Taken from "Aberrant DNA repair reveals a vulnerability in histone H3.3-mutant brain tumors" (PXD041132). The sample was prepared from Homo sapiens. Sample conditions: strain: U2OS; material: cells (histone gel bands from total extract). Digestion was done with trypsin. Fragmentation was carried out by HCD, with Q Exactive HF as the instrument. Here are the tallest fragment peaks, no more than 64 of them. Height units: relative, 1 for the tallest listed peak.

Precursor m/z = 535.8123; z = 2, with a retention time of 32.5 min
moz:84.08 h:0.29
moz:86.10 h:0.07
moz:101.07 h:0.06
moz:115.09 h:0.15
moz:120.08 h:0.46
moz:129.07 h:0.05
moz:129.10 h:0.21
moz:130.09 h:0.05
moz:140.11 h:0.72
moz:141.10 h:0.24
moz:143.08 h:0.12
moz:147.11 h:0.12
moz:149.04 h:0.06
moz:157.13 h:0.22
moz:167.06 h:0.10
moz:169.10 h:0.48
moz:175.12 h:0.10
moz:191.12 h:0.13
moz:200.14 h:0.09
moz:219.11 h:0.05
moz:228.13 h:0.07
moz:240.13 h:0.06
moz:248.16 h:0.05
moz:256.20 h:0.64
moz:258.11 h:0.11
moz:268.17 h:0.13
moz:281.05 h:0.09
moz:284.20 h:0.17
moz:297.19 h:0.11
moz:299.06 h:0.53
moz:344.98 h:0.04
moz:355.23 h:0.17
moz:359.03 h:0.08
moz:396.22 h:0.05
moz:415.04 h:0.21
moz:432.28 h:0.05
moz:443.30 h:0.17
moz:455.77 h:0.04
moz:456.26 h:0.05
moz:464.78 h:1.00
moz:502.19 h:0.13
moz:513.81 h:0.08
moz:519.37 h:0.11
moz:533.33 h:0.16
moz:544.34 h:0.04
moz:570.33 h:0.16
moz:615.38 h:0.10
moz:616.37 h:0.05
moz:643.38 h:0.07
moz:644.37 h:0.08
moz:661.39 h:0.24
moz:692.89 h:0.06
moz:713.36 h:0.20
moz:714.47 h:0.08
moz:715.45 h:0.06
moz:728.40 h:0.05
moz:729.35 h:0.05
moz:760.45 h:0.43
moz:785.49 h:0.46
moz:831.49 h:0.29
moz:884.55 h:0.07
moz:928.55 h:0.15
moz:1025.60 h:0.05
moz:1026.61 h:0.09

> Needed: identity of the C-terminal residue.
K = lysine.

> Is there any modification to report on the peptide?
Yes. To be listed: propionylation on K8.

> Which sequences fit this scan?
AAPAVQTK[Propionyl]TK 90%

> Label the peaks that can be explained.
464.78: y(8)++
760.45: y(6)
831.49: y(7)
84.08: K-NH3 immonium
661.39: y(5)
129.10: y(1)-H2O
533.33: y(4)
928.55: y(8)
115.09: a(2)
268.17: internal-PAV
143.08: b(2)
147.11: y(1)
643.38: y(5)-H2O
240.13: b(3)
101.07: Q immonium
396.22: internal-PAVQ
130.09: y(1)-NH3
248.16: y(2)
432.28: y(3)
456.26: y(8)-NH3++
455.77: y(8)-H2O++

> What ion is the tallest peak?
You are looking at y(8)++ at m/z 464.78, which corresponds to the last 8 residues (PAVQTKTK), charge 2+.